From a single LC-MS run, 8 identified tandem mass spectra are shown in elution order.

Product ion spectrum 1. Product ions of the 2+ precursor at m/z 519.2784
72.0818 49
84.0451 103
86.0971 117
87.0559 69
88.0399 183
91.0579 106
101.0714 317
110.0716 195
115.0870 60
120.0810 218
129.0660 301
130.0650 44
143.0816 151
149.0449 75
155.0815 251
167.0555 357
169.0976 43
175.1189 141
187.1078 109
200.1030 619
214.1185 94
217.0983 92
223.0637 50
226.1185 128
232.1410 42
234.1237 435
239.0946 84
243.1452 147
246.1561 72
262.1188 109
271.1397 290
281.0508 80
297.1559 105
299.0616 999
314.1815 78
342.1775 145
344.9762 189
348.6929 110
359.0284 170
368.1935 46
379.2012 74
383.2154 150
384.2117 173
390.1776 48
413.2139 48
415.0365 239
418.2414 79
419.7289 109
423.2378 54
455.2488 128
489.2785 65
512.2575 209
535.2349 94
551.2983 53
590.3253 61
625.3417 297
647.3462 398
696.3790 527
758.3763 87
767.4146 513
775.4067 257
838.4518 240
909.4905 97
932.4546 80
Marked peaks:
| m/z | ion |
|---|---|
| 84.0451 | immonium E-H2O |
| 86.0971 | immonium L/I |
| 101.0714 | a2 |
| 110.0716 | immonium H |
| 115.0870 | AA-CO internal |
| 129.0660 | b2 |
| 143.0816 | AA internal |
| 175.1189 | y1 |
| 200.1030 | b3 |
| 214.1185 | AAA internal |
| 243.1452 | a4 |
| 246.1561 | y2 |
| 271.1397 | b4 |
| 314.1815 | a5 |
| 342.1775 | b5 |
| 348.6929 | y6(2+) |
| 383.2154 | y3 |
| 384.2117 | y7(2+) |
| 413.2139 | b6 |
| 419.7289 | y8(2+) |
| 455.2488 | y9(2+) |
| 512.2575 | y4 |
| 625.3417 | y5 |
| 696.3790 | y6 |
| 767.4146 | y7 |
| 838.4518 | y8 |
| 909.4905 | y9 |
Proposed sequence: GAAAAALEHAR 0.99
Elemental formula: C43H72N16O14; Bond coverage: 9 of 10; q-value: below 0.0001; Source protein: Chromosome partition protein Smc (smc, A1B5M8); Taxon: Paracoccus denitrificans
Likely co-fragmented peptide: NFQGTASVGR [z=2] - y2 232.1410, b2 262.1188, b3 390.1776, y4 418.2414, y5 489.2785, y6 590.3253, y7 647.3462, y8 775.4067

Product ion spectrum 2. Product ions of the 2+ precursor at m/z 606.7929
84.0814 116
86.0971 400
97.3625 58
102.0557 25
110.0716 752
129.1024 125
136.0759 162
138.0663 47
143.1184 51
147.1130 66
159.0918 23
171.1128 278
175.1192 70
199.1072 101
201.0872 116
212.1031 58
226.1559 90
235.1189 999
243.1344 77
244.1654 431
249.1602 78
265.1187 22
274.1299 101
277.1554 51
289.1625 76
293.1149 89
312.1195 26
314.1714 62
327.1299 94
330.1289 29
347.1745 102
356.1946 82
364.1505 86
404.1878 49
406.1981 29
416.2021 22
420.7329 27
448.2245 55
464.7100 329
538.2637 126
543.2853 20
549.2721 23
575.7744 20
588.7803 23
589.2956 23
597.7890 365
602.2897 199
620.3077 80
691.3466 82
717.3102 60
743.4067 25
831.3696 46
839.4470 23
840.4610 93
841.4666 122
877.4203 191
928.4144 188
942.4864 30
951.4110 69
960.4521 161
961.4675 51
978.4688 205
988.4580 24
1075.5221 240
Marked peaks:
| m/z | ion |
|---|---|
| 84.0814 | immonium K-NH3 |
| 110.0716 | immonium H |
| 129.1024 | y1-H2O |
| 147.1130 | y1 |
| 159.0918 | immonium W |
| 171.1128 | PT-CO internal |
| 199.1072 | PT internal |
| 226.1559 | y2-H2O |
| 235.1189 | b2 |
| 244.1654 | y2 |
| 347.1745 | y3 |
| 448.2245 | y4 |
| 538.2637 | y10(2+) |
| 549.2721 | y5 |
| 597.7890 | precursor-H2O(2+) |
| 602.2897 | y6-H2O |
| 620.3077 | y6 |
| 691.3466 | y7 |
| 877.4203 | y8 |
| 951.4110 | b9-H2O |
| 960.4521 | y9-H2O |
| 978.4688 | y9 |
| 1075.5221 | y10 |
Proposed sequence: HPTWAATTCPK 0.90
Source protein: Leucine--tRNA ligase (leuS, A1B5Q5); Taxon: Paracoccus denitrificans

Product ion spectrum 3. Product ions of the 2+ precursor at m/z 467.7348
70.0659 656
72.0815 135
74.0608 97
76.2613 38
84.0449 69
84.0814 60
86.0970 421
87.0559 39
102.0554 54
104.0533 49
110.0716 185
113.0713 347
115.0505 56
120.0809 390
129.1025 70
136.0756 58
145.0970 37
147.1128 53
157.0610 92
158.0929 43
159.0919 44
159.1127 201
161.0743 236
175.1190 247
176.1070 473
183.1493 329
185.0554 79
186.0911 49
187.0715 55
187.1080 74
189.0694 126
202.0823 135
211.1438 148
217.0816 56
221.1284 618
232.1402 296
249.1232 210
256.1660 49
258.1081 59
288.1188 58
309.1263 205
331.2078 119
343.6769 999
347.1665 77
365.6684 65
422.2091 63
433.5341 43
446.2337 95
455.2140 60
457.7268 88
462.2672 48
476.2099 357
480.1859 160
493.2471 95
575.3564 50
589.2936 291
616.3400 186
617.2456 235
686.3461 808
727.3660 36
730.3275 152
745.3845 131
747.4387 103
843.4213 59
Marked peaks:
| m/z | ion |
|---|---|
| 70.0659 | immonium P |
| 74.0608 | immonium T |
| 84.0449 | immonium E-H2O |
| 86.0970 | immonium L/I |
| 102.0554 | immonium E |
| 120.0809 | immonium F |
| 158.0929 | y1-NH3 |
| 175.1190 | y1 |
| 183.1493 | PL-CO internal |
| 211.1438 | PL internal |
| 221.1284 | a2 |
| 232.1402 | y2 |
| 249.1232 | b2 |
| 343.6769 | y6(2+) |
| 347.1665 | y3 |
| 455.2140 | PLED internal |
| 476.2099 | y4 |
| 589.2936 | y5 |
| 686.3461 | y6 |
Proposed sequence: FTPLEDGR 0.99
Elemental formula: C41H63N11O14; Bond coverage: 6 of 7; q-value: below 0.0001; Source protein: CDP-glycerol:poly(Glycerophosphate) glycerophosphotransferase (Pden_5027, A1BC43); Taxon: Paracoccus denitrificans

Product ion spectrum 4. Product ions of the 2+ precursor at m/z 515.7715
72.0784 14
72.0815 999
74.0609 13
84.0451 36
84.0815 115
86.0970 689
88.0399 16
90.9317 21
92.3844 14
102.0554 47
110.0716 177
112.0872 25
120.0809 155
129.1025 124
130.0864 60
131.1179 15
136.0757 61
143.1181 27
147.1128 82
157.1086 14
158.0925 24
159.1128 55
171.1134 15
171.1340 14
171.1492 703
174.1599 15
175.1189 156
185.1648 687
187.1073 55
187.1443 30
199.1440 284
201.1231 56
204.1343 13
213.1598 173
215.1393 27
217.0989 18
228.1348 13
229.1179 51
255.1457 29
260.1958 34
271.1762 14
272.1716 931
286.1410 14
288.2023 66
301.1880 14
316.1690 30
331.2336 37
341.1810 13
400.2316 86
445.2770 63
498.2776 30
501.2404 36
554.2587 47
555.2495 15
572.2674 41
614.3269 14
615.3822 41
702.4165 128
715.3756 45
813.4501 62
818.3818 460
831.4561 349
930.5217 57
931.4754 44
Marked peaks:
| m/z | ion |
|---|---|
| 72.0815 | immonium V |
| 74.0609 | immonium T |
| 86.0970 | immonium L/I |
| 88.0399 | immonium D |
| 112.0872 | immonium R-NH3 |
| 157.1086 | y1-H2O |
| 158.0925 | y1-NH3 |
| 175.1189 | y1 |
| 185.1648 | a2 |
| 187.1443 | TL-CO internal |
| 213.1598 | b2 |
| 215.1393 | TL internal |
| 217.0989 | IC internal |
| 228.1348 | LN internal |
| 255.1457 | y2-NH3 |
| 272.1716 | y2 |
| 316.1690 | b3 |
| 501.2404 | y4 |
| 614.3269 | y5 |
| 715.3756 | y6 |
| 818.3818 | y7 |
| 931.4754 | y8 |
Proposed sequence: VICTLNDPR 0.90
Source protein: Precorrin-8X methylmutase (Pden_2534, A1B527); Taxon: Paracoccus denitrificans
Likely co-fragmented peptide: VVESGINALK [z=2] - y1 147.1128, b2 199.1440, y2 260.1958, y3 331.2336, y4 445.2770, y6 615.3822, y7 702.4165, y8 831.4561, y9 930.5217

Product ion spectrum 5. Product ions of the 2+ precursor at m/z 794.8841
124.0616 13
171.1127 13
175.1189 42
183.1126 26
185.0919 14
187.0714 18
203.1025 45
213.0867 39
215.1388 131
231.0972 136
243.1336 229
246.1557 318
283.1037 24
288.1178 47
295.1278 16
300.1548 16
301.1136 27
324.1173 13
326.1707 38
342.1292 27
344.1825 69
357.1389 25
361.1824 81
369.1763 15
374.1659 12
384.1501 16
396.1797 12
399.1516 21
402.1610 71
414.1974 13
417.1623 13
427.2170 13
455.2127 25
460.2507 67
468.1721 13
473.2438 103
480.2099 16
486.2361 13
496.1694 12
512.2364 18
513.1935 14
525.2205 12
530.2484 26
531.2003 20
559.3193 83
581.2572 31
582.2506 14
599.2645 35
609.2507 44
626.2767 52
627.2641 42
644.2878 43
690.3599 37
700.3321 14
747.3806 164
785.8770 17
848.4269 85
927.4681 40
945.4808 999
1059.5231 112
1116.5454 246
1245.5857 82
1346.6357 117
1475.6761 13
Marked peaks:
| m/z | ion |
|---|---|
| 175.1189 | y1 |
| 187.0714 | EG internal |
| 203.1025 | ET-CO internal |
| 213.0867 | ET-H2O internal |
| 215.1388 | a2 |
| 231.0972 | ET internal |
| 243.1336 | b2 |
| 246.1557 | y2 |
| 283.1037 | EGN-H2O internal |
| 288.1178 | TEG internal |
| 301.1136 | EGN internal |
| 326.1707 | b3-H2O |
| 344.1825 | b3 |
| 361.1824 | y3 |
| 402.1610 | TEGN internal |
| 417.1623 | ETEG internal |
| 455.2127 | b4-H2O |
| 460.2507 | y4 |
| 473.2438 | y9(2+) |
| 486.2361 | PTGMV internal |
| 512.2364 | b5-H2O |
| 530.2484 | b5 |
| 559.3193 | y5 |
| 626.2767 | b6-H2O |
| 627.2641 | b6-NH3 |
| 644.2878 | b6 |
| 690.3599 | y6 |
| 747.3806 | y7 |
| 785.8770 | precursor-H2O(2+) |
| 848.4269 | y8 |
| 927.4681 | y9-H2O |
| 945.4808 | y9 |
| 1059.5231 | y10 |
| 1116.5454 | y11 |
| 1245.5857 | y12 |
| 1346.6357 | y13 |
| 1475.6761 | y14 |
Proposed sequence: IETEGNPTGMVVDAR 0.99
Elemental formula: C65H109N19O25S; Bond coverage: 14 of 14; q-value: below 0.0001; Source protein: Glycine oxidase (Pden_0041, A1AY14); Taxon: Paracoccus denitrificans

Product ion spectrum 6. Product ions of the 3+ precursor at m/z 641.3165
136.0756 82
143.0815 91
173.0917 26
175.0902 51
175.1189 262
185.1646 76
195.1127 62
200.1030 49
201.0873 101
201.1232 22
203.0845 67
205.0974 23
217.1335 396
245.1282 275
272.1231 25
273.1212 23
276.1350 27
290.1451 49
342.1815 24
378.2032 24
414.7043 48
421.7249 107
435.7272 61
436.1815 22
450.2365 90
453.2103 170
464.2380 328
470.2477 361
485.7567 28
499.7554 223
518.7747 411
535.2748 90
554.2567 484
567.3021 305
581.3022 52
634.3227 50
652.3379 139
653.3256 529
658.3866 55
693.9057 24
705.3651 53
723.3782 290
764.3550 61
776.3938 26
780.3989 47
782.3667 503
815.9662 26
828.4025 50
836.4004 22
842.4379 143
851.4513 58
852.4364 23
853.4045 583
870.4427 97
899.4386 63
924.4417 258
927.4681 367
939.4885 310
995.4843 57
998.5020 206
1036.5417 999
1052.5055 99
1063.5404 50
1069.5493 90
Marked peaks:
| m/z | ion |
|---|---|
| 136.0756 | immonium Y |
| 143.0815 | AA internal |
| 173.0917 | AT internal |
| 175.1189 | y1 |
| 200.1030 | GAA internal |
| 201.0873 | AE internal |
| 201.1232 | VT internal |
| 205.0974 | FG internal |
| 272.1231 | AAE internal |
| 273.1212 | y2-NH3 |
| 276.1350 | AFG internal |
| 290.1451 | y2 |
| 435.7272 | b9(2+) |
| 436.1815 | y3-NH3 |
| 453.2103 | y3 |
| 464.2380 | b10(2+) |
| 499.7554 | b11(2+) |
| 535.2748 | b12(2+) |
| 554.2567 | y4 |
| 581.3022 | b6 |
| 652.3379 | b7 |
| 653.3256 | y5 |
| 705.3651 | b8-H2O |
| 723.3782 | b8 |
| 764.3550 | y6-H2O |
| 782.3667 | y6 |
| 852.4364 | b9-H2O |
| 853.4045 | y7 |
| 870.4427 | b9 |
| 924.4417 | y8 |
| 927.4681 | b10 |
| 995.4843 | y9 |
| 998.5020 | b11 |
| 1052.5055 | y10 |
| 1069.5493 | b12 |
Proposed sequence: VATHTAAAFGAAAEVTYDR 0.99
Elemental formula: C84H128N24O28; Bond coverage: 13 of 18; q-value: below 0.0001; Source protein: Amidohydrolase (Pden_0610, A1AZM8); Taxon: Paracoccus denitrificans

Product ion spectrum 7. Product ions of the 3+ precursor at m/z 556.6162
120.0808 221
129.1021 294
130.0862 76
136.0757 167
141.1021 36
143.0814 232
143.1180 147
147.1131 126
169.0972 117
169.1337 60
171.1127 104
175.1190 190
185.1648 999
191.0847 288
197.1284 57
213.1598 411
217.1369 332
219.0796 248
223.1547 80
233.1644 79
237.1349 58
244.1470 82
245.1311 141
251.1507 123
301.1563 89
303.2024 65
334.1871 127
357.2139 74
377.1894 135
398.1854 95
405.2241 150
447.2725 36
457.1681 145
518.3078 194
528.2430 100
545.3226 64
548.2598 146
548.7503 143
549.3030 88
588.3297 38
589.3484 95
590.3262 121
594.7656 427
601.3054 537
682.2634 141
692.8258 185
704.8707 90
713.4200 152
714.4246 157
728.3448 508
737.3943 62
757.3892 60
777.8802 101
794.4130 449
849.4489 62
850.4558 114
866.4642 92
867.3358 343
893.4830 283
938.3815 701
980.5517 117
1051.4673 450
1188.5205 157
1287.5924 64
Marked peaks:
| m/z | ion |
|---|---|
| 141.1021 | AP-CO internal |
| 143.1180 | VA-CO internal |
| 169.0972 | AP internal |
| 169.1337 | PV-CO internal |
| 171.1127 | VA internal |
| 175.1190 | y1 |
| 185.1648 | a2 |
| 197.1284 | PV internal |
| 213.1598 | b2 |
| 223.1547 | HL-CO internal |
| 237.1349 | VH internal |
| 251.1507 | HL internal |
| 334.1871 | PVH internal |
| 405.2241 | APVH internal |
| 447.2725 | PVHL internal |
| 518.3078 | PVHLA internal |
| 594.7656 | y11(2+) |
| 682.2634 | y6 |
| 692.8258 | y13(2+) |
| 728.3448 | y14(2+) |
| 777.8802 | y15(2+) |
| 867.3358 | y8 |
| 938.3815 | y9 |
| 1051.4673 | y10 |
| 1188.5205 | y11 |
| 1287.5924 | y12 |
Proposed sequence: IVAPVHLAGQSCDMAR 0.90
Source protein: DegT/DnrJ/EryC1/StrS aminotransferase (Pden_3557, A1B7Y3); Taxon: Paracoccus denitrificans

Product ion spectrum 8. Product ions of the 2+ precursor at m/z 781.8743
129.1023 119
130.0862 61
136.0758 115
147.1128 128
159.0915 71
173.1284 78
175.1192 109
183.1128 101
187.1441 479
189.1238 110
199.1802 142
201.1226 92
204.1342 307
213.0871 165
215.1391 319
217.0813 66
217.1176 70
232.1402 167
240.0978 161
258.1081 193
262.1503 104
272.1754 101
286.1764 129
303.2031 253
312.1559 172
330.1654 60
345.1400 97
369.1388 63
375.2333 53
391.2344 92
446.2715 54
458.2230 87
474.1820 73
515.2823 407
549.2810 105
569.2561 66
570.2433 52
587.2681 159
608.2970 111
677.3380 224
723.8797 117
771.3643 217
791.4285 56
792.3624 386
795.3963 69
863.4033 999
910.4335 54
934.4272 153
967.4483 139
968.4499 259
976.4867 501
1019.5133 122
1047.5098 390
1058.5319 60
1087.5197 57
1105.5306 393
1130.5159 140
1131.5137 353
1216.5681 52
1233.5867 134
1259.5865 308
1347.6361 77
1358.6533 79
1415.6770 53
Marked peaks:
| m/z | ion |
|---|---|
| 173.1284 | a2 |
| 175.1192 | y1 |
| 183.1128 | b2-H2O |
| 201.1226 | b2 |
| 262.1503 | y2 |
| 312.1559 | b3-H2O |
| 330.1654 | b3 |
| 345.1400 | SEQ internal |
| 375.2333 | y3 |
| 446.2715 | y4 |
| 458.2230 | b4 |
| 474.1820 | SEQE internal |
| 549.2810 | y5 |
| 569.2561 | b5-H2O |
| 570.2433 | b5-NH3 |
| 587.2681 | b5 |
| 608.2970 | y11-H2O(2+) |
| 677.3380 | y6 |
| 792.3624 | y7 |
| 863.4033 | y8 |
| 976.4867 | y9 |
| 1087.5197 | y10-H2O |
| 1105.5306 | y10 |
| 1216.5681 | y11-NH3 |
| 1233.5867 | y11 |
Proposed sequence: LSEQEIADQCALSR 0.90
Source protein: Transcriptional regulator, GntR family (Pden_2752, A1B5P2); Taxon: Paracoccus denitrificans
Likely co-fragmented peptide: DRGVEVDYLPDVGK [z=2] - y1 147.1128, y2 204.1342, y3 303.2031, y5 515.2823, b7 771.3643, y7 791.4285, b8 934.4272, b9 1047.5098, b11 1259.5865, b12 1358.6533, b13 1415.6770

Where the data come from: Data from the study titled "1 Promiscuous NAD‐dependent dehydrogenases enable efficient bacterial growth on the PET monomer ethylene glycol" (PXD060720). Source species: Paracoccus denitrificans SD1. Protease: trypsin. The peptide ions were fragmented by HCD; the mass spectrometer was Orbitrap Exploris 480.